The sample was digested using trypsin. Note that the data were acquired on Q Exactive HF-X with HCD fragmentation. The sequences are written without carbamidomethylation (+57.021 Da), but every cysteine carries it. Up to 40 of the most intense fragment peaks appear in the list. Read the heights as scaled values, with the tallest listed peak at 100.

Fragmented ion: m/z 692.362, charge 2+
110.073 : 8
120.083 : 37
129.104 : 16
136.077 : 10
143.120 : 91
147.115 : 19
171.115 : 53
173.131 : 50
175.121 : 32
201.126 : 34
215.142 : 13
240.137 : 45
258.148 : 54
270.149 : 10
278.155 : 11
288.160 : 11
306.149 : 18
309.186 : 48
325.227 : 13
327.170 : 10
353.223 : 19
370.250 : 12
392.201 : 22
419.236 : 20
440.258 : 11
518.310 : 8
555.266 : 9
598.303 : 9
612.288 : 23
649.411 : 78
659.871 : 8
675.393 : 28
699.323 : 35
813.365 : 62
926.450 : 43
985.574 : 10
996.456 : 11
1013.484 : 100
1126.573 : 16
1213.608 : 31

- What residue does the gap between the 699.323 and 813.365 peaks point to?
  The spacing of 114.042 matches asparagine (N), whose residue mass is 114.043.

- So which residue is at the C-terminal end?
  Residue: lysine (K).

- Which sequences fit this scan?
  GISLSLNSGYNMK - high

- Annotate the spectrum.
  129.104 is y1-H2O, 136.077 is immonium Y, 143.120 is a2, 147.115 is y1, 171.115 is b2, 173.131 is int. IS-CO, 201.126 is int. IS, 240.137 is b3-H2O, 258.148 is b3, 270.149 is int. SLS-H2O, 278.155 is y2, 288.160 is int. SLS, 353.223 is b4-H2O, 392.201 is y3, 440.258 is b5-H2O, 555.266 is y4, 598.303 is y11-H2O²⁺, 612.288 is y5, 699.323 is y6, 813.365 is y7, 926.450 is y8, 996.456 is y9-NH3, 1013.484 is y9, 1126.573 is y10, 1213.608 is y11

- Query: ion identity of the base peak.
  Ion: y9. m/z: 1013.484. Corresponds to the last 9 residues (SLNSGYNMK), charge 1+.

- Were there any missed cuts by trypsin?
  Missed sites: 0.

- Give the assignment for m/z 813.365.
  The peak at m/z 813.365 is the ion y7, which here means the last 7 residues (NSGYNMK), charge 1+.